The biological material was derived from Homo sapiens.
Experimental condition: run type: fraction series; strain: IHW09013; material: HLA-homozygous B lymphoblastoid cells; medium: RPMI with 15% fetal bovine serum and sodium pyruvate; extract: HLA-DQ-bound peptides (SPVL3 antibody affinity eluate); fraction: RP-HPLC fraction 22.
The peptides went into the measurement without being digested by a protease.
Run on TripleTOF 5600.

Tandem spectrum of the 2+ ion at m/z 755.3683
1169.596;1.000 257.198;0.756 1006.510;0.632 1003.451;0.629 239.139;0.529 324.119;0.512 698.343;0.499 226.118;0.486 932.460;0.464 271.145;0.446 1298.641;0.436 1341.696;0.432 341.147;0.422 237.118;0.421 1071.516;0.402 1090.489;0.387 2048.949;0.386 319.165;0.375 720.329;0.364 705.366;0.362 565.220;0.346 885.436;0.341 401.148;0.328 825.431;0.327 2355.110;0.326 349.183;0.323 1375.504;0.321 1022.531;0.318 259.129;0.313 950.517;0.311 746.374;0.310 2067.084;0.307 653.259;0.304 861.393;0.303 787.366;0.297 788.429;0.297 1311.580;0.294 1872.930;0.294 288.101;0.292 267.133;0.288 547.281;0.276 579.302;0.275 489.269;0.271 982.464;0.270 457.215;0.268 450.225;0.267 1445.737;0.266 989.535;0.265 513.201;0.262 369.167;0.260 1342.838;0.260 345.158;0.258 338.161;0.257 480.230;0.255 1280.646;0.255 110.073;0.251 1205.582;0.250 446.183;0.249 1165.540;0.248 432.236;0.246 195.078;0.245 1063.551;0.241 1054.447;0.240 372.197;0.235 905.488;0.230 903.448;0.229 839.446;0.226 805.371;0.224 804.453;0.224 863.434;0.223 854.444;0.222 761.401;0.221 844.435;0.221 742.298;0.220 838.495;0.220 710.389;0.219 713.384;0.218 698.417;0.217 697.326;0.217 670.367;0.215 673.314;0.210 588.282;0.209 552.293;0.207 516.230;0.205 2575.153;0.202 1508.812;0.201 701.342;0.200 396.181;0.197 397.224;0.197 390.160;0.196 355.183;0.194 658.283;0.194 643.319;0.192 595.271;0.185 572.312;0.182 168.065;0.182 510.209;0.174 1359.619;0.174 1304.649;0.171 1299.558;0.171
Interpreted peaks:
y3 +KDG: 319.165
y4 +L: 432.236
y6 +SW: 705.366
y7 +V: 804.453
y8 +T: 905.488
y9 +T: 1006.510
y10 +Y: 1169.596
y11 +E: 1298.641
y12++ +P: 698.343
b3 +NPE: 341.147
b7: 805.371
y9-NH3: 989.535
y11-H2O: 1280.646
b2-NH3: 195.078
b3-NH3: 324.119
b7-H2O: 787.366
p-H2O++: 746.374
Proposed sequence: NPEYTTVSWLKDG
P(correct): 99%
PTMs: none
Theoretical neutral mass: 1508.7147 Da
Backbone bonds with an ion: 9 of 12
Neutral mass: 1508.722 Da